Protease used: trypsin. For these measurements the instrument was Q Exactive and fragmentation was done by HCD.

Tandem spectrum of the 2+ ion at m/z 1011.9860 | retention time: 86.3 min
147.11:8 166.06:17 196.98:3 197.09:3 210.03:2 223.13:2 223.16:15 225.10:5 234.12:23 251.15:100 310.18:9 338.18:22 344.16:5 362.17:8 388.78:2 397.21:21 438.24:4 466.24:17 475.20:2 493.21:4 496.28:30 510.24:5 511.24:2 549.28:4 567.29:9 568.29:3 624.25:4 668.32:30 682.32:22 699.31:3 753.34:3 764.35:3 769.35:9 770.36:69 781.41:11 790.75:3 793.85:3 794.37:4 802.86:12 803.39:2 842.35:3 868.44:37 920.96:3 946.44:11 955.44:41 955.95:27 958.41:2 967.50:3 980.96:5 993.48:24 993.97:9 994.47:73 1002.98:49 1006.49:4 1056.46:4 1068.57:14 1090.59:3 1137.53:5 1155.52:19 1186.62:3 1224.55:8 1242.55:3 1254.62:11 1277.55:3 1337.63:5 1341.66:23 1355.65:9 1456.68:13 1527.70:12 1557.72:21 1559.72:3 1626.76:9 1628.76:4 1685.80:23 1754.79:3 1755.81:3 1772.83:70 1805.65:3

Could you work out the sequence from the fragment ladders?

Converting the precursor at m/z 1011.9860 (2+) to neutral mass gives 2021.957 Da.

y ladder (C-terminus first), start = water + proton (19.018):
y1 147.11: +128.09 = K
y2 310.18: +163.07 = Y
y3 397.21: +87.03 = S
y4 496.28: +99.07 = V
y6 668.32: +172.04 = a gap that may be D + G (this step gives no order)
y7 781.41: +113.09 = L/I
y8 868.44: +87.03 = S
y9 967.50: +99.06 = V
y(n) 1254.62: +287.12 = a gap that may be T + W (this step gives no order)
y(n) 1341.66: +87.04 = S
y(n) 1456.68: +115.02 = D
y(n) 1557.72: +101.04 = T
y(n) 1628.76: +71.04 = A
y(n) 1685.80: +57.04 = G
y(n) 1772.83: +87.03 = S
From the last y ion to the intact peptide (MH+): 250.13 = a gap that may be H + L/I (this step gives no order)

b ladder, read from the N-terminal end, beginning with a proton (1.007):
b2 251.15: +250.14 = a gap that may be H + L/I (this step gives no order)
b3 338.18: +87.03 = S
b(n) 466.24: +128.06 = a gap that may be Q, or A + G (this step gives no order)
b(n) 567.29: +101.05 = T
b(n) 682.32: +115.03 = D
b(n) 769.35: +87.03 = S
b(n) 1056.46: +287.11 = a gap that may be T + W (this step gives no order)
b(n) 1155.52: +99.06 = V
b(n) 1242.55: +87.03 = S
b(n) 1355.65: +113.10 = L/I
b(n) 1527.70: +172.05 = a gap that may be D + G (this step gives no order)
b(n) 1626.76: +99.06 = V
The whole peptide (MH+ - H2O) lies 378.19 above the last b ion, matching a stretch of undetermined residues

Sequence with mass gaps: [250.14]SGATDS[287.11]VSL[172.05]VSYK. Mass does not tell L from I, so L stands for either.

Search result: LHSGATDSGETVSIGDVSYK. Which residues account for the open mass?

- LH: calculated 250.143, observed 250.14
- GET: calculated 287.112, observed 287.11
- GD: calculated 172.048, observed 172.05
Calculated mass 2021.954 Da; observed 2021.957 Da.

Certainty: 99%
Assigned peaks:
- 147.11: y1+
- 223.16: a2+
- 225.10: int. HS
- 251.15: b2+
- 310.18: y2+
- 338.18: b3+
- 397.21: y3+
- 438.24: a5+
- 466.24: b5+
- 496.28: y4+
- 549.28: b6-H2O+
- 567.29: b6+
- 668.32: y6+
- 682.32: b7+
- 764.35: b16++
- 769.35: b8+
- 770.36: y15-H2O++
- 781.41: y7+
- 868.44: y8+
- 946.44: y19-H2O++
- 955.44: y19++
- 967.50: y9+
- 1002.98: prec-H2O++
- 1056.46: b11+
- 1068.57: y10+
- 1137.53: b12-H2O+
- 1155.52: b12+
- 1224.55: b13-H2O+
- 1242.55: b13+
- 1254.62: y12+
- 1337.63: b14-H2O+
- 1341.66: y13+
- 1355.65: b14+
- 1456.68: y14+
- 1527.70: b16+
- 1557.72: y15+
- 1626.76: b17+
- 1628.76: y16+
- 1685.80: y17+
- 1754.79: y18-H2O+
- 1755.81: y18-NH3+
- 1772.83: y18+